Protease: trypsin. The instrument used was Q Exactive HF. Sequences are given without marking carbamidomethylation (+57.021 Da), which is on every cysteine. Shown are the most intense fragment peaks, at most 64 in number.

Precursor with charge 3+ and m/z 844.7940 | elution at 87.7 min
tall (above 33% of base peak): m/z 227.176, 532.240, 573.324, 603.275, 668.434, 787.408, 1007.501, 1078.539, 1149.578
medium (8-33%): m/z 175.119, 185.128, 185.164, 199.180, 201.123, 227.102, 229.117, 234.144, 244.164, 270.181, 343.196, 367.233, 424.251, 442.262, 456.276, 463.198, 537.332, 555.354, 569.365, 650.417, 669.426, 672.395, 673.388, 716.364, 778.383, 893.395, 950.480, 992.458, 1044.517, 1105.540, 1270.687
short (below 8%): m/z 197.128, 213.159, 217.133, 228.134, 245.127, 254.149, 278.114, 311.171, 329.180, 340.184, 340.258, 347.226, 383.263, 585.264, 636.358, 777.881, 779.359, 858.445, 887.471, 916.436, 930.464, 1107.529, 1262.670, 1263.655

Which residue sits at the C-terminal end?
Lysine, K.

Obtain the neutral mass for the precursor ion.
Neutral mass: 2531.360 Da; formula: (m/z − 1.00728) × 3.

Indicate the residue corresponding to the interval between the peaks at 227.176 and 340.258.
The spacing of 113.082 matches leucine or isoleucine (L/I), whose residue mass is 113.084.

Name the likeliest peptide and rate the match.
LILSAAVPASFEAIAAGYDVPEISK
Match probability: 99%

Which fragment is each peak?
185.128 -> AI internal, 197.128 -> VP internal, 199.180 -> a(2), 201.123 -> LS internal, 227.102 -> PE internal, 227.176 -> b(2), 234.144 -> y(2), 329.180 -> SAAV internal, 340.184 -> PEI internal, 340.258 -> b(3), 343.196 -> LSAA internal, 347.226 -> y(3), 532.240 -> PASFE internal, 569.365 -> b(6), 573.324 -> y(5), 603.275 -> PASFEA internal, 650.417 -> b(7)-18, 668.434 -> b(7), 672.395 -> y(6), 787.408 -> y(7), 950.480 -> y(8), 1007.501 -> y(9), 1044.517 -> y(21)-18^2, 1078.539 -> y(10), 1149.578 -> y(11), 1262.670 -> y(12), 1270.687 -> b(13)

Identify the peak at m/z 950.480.
m/z 950.480 corresponds to y(8), i.e. the last 8 residues (YDVPEISK), charge 1+.

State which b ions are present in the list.
b2, b3, b6, b7 and b13.

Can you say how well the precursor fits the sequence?
Calculation gives m/z 844.7914, hence an error of +3.1 ppm.